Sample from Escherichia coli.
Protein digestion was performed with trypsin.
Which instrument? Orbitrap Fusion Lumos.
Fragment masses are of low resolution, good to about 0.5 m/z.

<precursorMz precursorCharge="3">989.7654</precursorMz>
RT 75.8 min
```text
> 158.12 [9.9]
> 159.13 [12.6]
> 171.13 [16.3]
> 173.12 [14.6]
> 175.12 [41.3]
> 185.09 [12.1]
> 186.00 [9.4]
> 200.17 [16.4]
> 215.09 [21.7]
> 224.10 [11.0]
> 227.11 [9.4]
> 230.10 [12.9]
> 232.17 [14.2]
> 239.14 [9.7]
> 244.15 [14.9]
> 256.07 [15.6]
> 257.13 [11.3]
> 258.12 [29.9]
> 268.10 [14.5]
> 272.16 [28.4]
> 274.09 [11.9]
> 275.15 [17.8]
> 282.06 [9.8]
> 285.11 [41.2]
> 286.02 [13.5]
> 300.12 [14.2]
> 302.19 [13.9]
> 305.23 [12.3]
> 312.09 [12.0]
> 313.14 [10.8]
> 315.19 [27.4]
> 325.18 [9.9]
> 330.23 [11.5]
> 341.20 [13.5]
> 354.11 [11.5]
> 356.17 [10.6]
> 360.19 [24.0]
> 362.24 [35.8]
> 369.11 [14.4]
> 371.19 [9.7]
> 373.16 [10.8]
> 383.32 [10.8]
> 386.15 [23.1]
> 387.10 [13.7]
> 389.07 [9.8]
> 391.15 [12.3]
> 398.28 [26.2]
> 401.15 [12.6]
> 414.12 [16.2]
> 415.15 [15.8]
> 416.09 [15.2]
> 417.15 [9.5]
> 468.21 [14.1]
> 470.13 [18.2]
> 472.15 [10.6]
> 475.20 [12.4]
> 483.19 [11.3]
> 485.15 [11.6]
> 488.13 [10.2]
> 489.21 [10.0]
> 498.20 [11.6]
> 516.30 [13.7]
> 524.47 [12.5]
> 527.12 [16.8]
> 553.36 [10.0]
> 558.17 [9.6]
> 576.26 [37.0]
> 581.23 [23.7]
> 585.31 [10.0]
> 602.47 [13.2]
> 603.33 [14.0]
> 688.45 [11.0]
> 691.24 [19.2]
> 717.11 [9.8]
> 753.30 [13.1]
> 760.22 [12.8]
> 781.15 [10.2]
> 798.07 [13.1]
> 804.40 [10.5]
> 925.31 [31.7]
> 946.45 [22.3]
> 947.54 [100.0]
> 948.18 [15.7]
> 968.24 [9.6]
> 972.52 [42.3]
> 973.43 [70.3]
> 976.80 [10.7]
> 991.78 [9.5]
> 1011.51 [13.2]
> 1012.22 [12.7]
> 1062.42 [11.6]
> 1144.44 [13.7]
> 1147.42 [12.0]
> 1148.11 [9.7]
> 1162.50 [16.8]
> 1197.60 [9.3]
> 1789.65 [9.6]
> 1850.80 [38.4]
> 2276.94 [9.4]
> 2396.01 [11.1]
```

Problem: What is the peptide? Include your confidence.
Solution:
1) GLNC[Carbamidomethyl]ETGITATPC[Carbamidomethyl]GVC[Carbamidomethyl]DNC[Carbamidomethyl]REIEQGR | confident, 98%

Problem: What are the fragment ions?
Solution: y1+ = 175.12 | y2+ = 232.17 | y3+ = 360.19 | y4+ = 489.21 | y5+ = 602.47 | y8++ = 524.47 | y9++ = 581.23 | y15++ = 925.31 | y17++ = 1011.51 | y18++ = 1062.42 | y20++ = 1147.42 | b2+ = 171.13 | b3+ = 285.11 | b9+ = 946.45 | b13++ = 688.45 | b14++ = 717.11 | y1-NH3+ = 158.12 | y2-NH3+ = 215.09 | b3-NH3+ = 268.10 | y5-NH3+ or y14+++ = 585.31 | b12-H2O+ or y21++ = 1197.60

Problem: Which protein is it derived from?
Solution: DNA polymerase III subunit tau (dnaX, P06710), residues 61 to 86.

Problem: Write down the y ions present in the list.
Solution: y1, y2, y3, y4, y5, y8, y9, y15, y17, y18 and y20.

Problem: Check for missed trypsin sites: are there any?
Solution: 1: after R20.